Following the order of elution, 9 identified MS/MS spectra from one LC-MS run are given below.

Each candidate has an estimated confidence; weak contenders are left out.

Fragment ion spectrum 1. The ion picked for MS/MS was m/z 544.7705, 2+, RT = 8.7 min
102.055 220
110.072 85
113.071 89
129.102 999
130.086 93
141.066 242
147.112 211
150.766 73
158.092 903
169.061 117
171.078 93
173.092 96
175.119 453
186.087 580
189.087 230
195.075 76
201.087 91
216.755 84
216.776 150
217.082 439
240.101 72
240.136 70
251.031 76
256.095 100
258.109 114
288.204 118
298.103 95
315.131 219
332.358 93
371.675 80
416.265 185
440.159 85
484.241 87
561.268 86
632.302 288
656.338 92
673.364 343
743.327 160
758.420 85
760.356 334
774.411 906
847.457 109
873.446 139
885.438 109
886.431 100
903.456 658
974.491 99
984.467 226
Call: NAETQEQLR
Estimated confidence: 0.99
Next best: -
Molecular formula: C43H73N15O18
Matched intensity: 53%
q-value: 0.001
Source protein: Uncharacterized protein (H312_01427, A0A059F1T9)
Location: 17-25
Assignments: 102.055 (Imm-E), 158.092 (a2), 169.061 (b2-NH3), 173.092 (int AE-CO), 175.119 (y1), 186.087 (b2), 201.087 (int AE), 240.101 (int QE-H2O), 258.109 (int QE), 288.204 (y2), 298.103 (b3-NH3), 315.131 (b3), 416.265 (y3), 656.338 (y5-NH3), 673.364 (y5), 774.411 (y6), 885.438 (y7-H2O), 886.431 (y7-NH3), 903.456 (y7), 974.491 (y8)

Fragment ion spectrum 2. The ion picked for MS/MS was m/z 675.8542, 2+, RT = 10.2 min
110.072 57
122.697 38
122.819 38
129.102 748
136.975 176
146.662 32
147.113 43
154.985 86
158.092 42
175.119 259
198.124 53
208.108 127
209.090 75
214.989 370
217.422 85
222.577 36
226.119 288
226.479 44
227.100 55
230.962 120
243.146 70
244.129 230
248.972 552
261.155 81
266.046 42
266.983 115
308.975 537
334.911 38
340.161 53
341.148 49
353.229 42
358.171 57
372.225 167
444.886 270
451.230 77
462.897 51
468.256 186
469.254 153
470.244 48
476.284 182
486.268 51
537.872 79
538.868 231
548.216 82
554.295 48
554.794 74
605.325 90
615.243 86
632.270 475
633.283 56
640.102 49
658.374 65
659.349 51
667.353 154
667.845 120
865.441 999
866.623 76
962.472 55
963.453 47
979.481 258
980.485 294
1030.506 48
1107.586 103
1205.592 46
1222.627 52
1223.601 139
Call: KDKNPYESTIR
Estimated confidence: 0.99
Next best: -
Molecular formula: C58H95N17O20
Matched intensity: 38%
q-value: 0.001
Source protein: Rab-GAP TBC domain-containing protein (H312_00421, A0A059F587)
Location: 41-51
Assignments: 158.092 (y1-NH3), 175.119 (y1), 226.119 (b2-H2O), 227.100 (b2-NH3), 244.129 (b2), 358.171 (int DKN), 372.225 (b3), 468.256 (b4-H2O), 476.284 (y4), 486.268 (b4), 554.295 (y9++), 605.325 (y5), 667.353 (precursor-NH3++), 865.441 (y7), 962.472 (b8), 979.481 (y8), 980.485 (y8 M+1), 1107.586 (y9), 1205.592 (y10-NH3), 1222.627 (y10)

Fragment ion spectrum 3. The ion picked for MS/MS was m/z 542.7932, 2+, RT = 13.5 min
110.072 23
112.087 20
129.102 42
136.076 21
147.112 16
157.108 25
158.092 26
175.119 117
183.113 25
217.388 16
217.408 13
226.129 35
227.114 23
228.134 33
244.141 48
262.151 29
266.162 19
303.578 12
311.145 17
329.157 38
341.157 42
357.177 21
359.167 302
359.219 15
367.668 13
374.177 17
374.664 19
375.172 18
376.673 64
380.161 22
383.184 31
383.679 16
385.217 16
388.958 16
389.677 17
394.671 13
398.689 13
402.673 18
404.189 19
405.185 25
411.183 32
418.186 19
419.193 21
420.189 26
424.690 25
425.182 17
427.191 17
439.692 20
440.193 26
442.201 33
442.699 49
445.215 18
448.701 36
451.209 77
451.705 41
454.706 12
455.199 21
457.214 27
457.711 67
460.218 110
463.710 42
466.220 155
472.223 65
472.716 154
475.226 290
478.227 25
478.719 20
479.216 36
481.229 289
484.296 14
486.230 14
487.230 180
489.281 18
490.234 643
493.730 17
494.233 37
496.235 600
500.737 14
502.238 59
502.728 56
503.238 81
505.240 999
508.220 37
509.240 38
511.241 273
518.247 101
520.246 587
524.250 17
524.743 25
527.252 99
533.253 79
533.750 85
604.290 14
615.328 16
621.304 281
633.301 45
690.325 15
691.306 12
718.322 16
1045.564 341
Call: LNEIMVTHK
Estimated confidence: 0.90
Next best: -
Molecular formula: C47H81N13O14S
Matched intensity: 3%
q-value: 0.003
Source protein: Large ribosomal subunit protein uL10-like insertion domain-containing protein (H312_01363, A0A059F278)
Location: 102-110
Assignments: 110.072 (Imm-H), 129.102 (y1-H2O), 147.112 (y1), 228.134 (b2), 266.162 (y2-H2O), 357.177 (b3), 385.217 (y3), 484.296 (y4), 615.328 (y5)

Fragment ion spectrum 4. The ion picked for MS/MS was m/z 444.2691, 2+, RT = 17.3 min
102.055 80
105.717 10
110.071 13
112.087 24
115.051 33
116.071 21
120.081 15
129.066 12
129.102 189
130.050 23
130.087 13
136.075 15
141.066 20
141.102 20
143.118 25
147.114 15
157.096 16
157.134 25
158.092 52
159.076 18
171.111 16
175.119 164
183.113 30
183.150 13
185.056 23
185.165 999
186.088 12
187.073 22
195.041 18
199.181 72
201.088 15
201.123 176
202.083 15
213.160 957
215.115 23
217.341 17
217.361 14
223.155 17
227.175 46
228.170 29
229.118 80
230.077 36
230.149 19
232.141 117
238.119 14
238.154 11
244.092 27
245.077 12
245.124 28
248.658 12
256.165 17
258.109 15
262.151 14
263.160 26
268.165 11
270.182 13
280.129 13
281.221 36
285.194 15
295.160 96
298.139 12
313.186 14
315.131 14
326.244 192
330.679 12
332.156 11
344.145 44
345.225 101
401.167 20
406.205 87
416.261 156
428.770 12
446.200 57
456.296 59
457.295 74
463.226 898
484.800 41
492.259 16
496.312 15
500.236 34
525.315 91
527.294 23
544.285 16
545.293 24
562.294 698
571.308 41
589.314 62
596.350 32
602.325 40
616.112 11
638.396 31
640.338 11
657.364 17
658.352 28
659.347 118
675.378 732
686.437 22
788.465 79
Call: VLLVGGSSR
Estimated confidence: 0.99
Next best: -
Molecular formula: C38H70N12O12
Matched intensity: 69%
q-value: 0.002
Source protein: Hsp70-like protein (H312_02450, A0A059EYP3)
Location: 380-388
Assignments: 112.087 (Imm-R-NH3), 115.051 (int GG), 129.102 (int VG-CO), 157.096 (int VG), 158.092 (y1-NH3), 175.119 (y1), 185.165 (a2), 199.181 (int LL-CO), 202.083 (int GGS), 213.160 (b2), 227.175 (int LL), 245.124 (y2-NH3), 262.151 (y2), 270.182 (int LVG), 326.244 (b3), 332.156 (y3-NH3), 406.205 (y4), 446.200 (y5-NH3), 463.226 (y5), 544.285 (y6-H2O), 562.294 (y6), 657.364 (y7-H2O), 658.352 (y7-NH3), 675.378 (y7), 788.465 (y8)

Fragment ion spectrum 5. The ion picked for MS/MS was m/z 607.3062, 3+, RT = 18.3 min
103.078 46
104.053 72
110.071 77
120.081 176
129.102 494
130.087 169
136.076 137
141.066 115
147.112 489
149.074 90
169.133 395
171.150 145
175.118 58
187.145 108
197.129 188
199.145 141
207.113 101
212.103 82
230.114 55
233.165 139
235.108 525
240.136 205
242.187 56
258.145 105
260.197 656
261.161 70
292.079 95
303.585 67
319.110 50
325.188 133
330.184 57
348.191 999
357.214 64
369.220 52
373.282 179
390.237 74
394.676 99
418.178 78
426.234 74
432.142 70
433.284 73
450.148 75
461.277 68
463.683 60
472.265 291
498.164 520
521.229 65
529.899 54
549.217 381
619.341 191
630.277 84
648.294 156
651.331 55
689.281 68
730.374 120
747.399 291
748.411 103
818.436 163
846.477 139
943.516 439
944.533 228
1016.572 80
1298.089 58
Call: MC[+57.0215]SAVVASAPVQTQAATK
Estimated confidence: 0.99
Next best: -
Molecular formula: C75H130N22O26S2
Matched intensity: 42%
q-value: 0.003
Source protein: 60S acidic ribosomal protein P2 (H312_01812, A0A059F175)
Location: 54-71
Assignments: 104.053 (Imm-M), 129.102 (y1-H2O), 130.087 (y1-NH3), 147.112 (y1), 212.103 (int ASA-H2O), 230.114 (int ASA), 240.136 (int SAV-H2O), 258.145 (int SAV), 292.079 (b2), 319.110 (int C[+57.0215]SA), 325.188 (int PVQ), 357.214 (int SAVV), 390.237 (y4), 418.178 (int C[+57.0215]SAV), 426.234 (int PVQT), 432.142 (b4-H2O), 450.148 (b4), 472.265 (y9++), 549.217 (b5), 619.341 (y6), 630.277 (b6-H2O), 648.294 (b6), 730.374 (y7-NH3), 747.399 (y7), 846.477 (y8), 943.516 (y9)

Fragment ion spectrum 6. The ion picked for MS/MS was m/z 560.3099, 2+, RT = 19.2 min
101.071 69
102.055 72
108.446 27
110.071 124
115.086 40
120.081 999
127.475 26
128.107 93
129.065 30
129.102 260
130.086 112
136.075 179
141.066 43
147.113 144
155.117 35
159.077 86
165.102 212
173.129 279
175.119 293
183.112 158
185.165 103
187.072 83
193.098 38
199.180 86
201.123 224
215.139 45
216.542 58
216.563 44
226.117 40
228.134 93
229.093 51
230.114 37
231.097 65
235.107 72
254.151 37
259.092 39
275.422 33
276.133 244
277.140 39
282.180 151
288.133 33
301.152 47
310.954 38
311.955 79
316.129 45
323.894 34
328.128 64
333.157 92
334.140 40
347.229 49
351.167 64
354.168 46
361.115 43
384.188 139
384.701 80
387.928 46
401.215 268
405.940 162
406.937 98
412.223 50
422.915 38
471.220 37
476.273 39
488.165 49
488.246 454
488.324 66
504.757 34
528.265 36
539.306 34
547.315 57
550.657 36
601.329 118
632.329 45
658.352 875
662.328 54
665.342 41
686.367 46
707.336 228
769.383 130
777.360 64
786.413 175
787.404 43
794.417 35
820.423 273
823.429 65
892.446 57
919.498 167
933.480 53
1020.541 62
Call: VTVIC[+57.0215]AESIK
Estimated confidence: 0.99
Next best: -
Molecular formula: C48H86N12O16S
Matched intensity: 24%
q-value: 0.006
Source protein: Ribosomal protein L13 (H312_01295, A0A059F2R5)
Location: 32-41
Assignments: 102.055 (Imm-E), 129.102 (y1-H2O), 130.086 (y1-NH3), 147.113 (y1), 173.129 (a2), 183.112 (b2-H2O), 201.123 (b2), 282.180 (b3-H2O), 347.229 (y3), 354.168 (y6++), 361.115 (int C[+57.0215]AE), 476.273 (y4), 547.315 (y5), 707.336 (y6), 820.423 (y7), 919.498 (y8), 1020.541 (y9)

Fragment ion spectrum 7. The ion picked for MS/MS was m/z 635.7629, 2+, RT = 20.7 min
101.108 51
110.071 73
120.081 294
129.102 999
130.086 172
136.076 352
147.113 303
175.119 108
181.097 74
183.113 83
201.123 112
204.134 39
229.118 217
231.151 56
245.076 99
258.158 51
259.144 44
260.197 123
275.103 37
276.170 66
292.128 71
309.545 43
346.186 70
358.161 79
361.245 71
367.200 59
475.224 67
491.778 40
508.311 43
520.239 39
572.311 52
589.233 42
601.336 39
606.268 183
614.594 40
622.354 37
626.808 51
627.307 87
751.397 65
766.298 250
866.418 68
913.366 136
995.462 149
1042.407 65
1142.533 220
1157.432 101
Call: IDEFC[+57.0215]MENGR
Estimated confidence: 0.99
Next best: -
Molecular formula: C51H79N15O19S2
Matched intensity: 30%
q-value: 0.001
Source protein: Ribosomal protein L24 (H312_03322, A0A059EX28)
Location: 105-114
Assignments: 120.081 (Imm-F), 175.119 (y1), 201.123 (a2), 229.118 (b2), 346.186 (y3), 358.161 (b3), 475.224 (y4), 606.268 (y5), 766.298 (y6), 913.366 (y7), 1042.407 (y8), 1157.432 (y9)

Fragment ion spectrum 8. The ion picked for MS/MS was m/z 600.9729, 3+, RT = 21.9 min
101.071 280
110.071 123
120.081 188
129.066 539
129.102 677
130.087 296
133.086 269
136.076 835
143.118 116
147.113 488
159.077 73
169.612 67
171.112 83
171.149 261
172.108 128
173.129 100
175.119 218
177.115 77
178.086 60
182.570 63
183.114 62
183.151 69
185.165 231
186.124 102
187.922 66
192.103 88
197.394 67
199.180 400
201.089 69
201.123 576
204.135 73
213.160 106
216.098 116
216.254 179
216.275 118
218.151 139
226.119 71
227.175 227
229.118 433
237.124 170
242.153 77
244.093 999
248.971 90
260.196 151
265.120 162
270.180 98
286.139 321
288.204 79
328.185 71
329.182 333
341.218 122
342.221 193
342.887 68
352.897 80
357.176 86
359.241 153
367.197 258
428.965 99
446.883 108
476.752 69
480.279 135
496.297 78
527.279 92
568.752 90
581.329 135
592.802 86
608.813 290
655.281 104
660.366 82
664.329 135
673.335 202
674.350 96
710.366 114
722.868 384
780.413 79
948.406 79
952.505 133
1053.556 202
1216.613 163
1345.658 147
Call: AGDLVEYTNKETIGYK
Estimated confidence: 0.99
Next best: -
Molecular formula: C80H125N19O28
Matched intensity: 64%
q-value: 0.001
Source protein: Core Histone H2A/H2B/H3 domain-containing protein (H312_03115, A0A059EXP7)
Location: 89-104
Assignments: 101.071 (a2), 129.066 (b2), 129.102 (y1-H2O), 130.087 (y1-NH3), 136.076 (Imm-Y), 143.118 (int IG-CO), 147.113 (y1), 171.112 (int IG), 185.165 (int LV-CO), 201.123 (int DL-CO), 213.160 (int LV), 216.098 (a3), 229.118 (int DL), 237.124 (int YT-CO), 244.093 (b3), 265.120 (int YT), 286.139 (int GDL), 328.185 (int DLV), 329.182 (a4), 357.176 (b4), 367.197 (y3), 476.752 (y8++), 480.279 (y4), 527.279 (y9++), 581.329 (y5), 608.813 (y10++), 664.329 (y11-H2O++), 673.335 (y11++), 710.366 (y6), 722.868 (y12++), 952.505 (y8), 1053.556 (y9), 1216.613 (y10), 1345.658 (y11)

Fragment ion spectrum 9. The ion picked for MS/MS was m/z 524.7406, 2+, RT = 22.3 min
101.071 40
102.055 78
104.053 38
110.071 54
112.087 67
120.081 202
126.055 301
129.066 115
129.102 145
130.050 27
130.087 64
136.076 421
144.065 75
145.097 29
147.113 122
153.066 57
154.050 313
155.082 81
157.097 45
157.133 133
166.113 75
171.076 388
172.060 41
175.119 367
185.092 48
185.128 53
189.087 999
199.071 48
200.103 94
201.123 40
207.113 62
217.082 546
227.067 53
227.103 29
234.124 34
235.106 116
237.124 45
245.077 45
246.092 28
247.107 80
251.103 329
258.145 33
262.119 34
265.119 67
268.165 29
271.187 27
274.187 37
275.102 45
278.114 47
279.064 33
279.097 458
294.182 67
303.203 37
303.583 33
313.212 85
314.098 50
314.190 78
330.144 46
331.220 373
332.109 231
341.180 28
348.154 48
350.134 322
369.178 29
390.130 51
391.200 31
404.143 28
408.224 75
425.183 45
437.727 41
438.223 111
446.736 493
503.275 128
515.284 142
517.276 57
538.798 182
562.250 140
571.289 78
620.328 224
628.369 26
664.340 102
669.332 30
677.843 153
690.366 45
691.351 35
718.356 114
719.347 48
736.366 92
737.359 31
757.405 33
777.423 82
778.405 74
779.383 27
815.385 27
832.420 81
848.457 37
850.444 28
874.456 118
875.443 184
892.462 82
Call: TDNFYNFK
Estimated confidence: 0.99
Next best: -
Molecular formula: C49H65N11O15
Matched intensity: 26%
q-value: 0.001
Source protein: V-SNARE coiled-coil homology domain-containing protein (H312_01569, A0A059F1P8)
Location: 49-56
Assignments: 120.081 (Imm-F), 129.102 (y1-H2O), 130.087 (y1-NH3), 136.076 (Imm-Y), 147.113 (y1), 189.087 (a2), 199.071 (b2-H2O), 217.082 (b2), 294.182 (y2), 314.098 (b3-NH3), 391.200 (y3-NH3), 408.224 (y3), 425.183 (int NFY), 571.289 (y4), 718.356 (y5)

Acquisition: This sample is of Anncaliia algerae origin. The study sought new polar tube proteins of the microsporidian Anncaliia algerae. Polar tubes were purified from germinated spores, and their proteins were extracted in three ways (total extract, SDS extract, and sequential SDS then DTT extract) and identified by LC-MS/MS. Sample conditions: material: purified polar tubes from germinated spores; extract: 2.5% SDS extract. enzyme=trypsin. The mass spectrometer used was Q Exactive HF, with HCD as the fragmentation method.